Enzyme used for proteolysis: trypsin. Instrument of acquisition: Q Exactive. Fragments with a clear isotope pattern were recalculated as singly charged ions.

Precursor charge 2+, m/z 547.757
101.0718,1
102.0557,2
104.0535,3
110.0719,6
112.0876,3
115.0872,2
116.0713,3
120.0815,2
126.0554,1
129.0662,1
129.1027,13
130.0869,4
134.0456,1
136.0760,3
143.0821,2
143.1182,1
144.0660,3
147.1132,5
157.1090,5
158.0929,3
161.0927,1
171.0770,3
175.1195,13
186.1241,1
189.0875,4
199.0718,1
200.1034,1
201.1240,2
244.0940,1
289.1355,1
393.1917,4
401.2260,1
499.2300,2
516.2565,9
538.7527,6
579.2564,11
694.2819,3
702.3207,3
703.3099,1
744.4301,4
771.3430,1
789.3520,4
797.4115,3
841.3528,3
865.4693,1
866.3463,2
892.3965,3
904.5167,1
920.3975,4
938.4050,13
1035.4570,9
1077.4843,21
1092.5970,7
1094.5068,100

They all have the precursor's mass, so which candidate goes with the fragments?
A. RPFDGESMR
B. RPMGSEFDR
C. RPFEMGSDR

RPFDGESMR (A). The counts of b and y ions that match are 11 for A, 4 for B and 6 for C.

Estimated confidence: 0.99
Explained peaks:
imm. E 102.0557
imm. M 104.0535
imm. R-NH3 112.0876
imm. F 120.0815
y(1)-H2O 157.1090
y(1)-NH3 158.0929
y(1) 175.1195
y(2)-NH3 289.1355
y(3) 393.1917
b(3) 401.2260
b(4)-NH3 499.2300
b(4) 516.2565
parent-H2O++ 538.7527
y(5) 579.2564
y(6) 694.2819
b(6) 702.3207
b(7)-H2O 771.3430
b(7) 789.3520
y(7) 841.3528
a(8) 892.3965
b(8) 920.3975
y(8) 938.4050
parent 1094.5068